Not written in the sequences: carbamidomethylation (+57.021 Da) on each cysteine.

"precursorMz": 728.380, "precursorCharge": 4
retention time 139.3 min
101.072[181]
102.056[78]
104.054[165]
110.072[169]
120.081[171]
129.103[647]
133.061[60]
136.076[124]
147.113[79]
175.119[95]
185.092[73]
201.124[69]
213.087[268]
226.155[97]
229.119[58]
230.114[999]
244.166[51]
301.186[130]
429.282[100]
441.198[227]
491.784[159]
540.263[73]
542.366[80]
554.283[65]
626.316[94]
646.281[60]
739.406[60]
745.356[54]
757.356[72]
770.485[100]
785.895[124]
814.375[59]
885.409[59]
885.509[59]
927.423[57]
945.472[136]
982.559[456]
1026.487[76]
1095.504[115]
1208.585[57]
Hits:
- VKGDMDVSLPKVEGDMQVPDLDIKGPK: good, 90%
Mods: none | Elemental formula: C126H212N32O42S2 | Matched intensity: 55% | Bonds covered: 12 of 26 | Protein's organism: Homo sapiens
Labelled peaks:
147.113	y1
244.166	y2
301.186	y3
429.282	y4
542.366	y5
770.485	y7
885.509	y8
982.559	y9
491.784	y9^2+
646.281	b6
745.356	b7
945.472	b9
785.895	b15^2+
129.103	y1-18
226.155	y2-18
814.375	b8-18
441.198	int(PDLD)
554.283	int(PDLDI)
626.316	int(PKVEGD)
101.072	immonium Q
102.056	immonium E
104.054	immonium M

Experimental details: Derived from Homo sapiens. The sample: material: peripheral blood mononuclear cells; treatment: untreated control; extract: nuclear proteins; method: Q Exactive LC-MS/MS. Digestion was done with trypsin. Precursor fragmentation: HCD.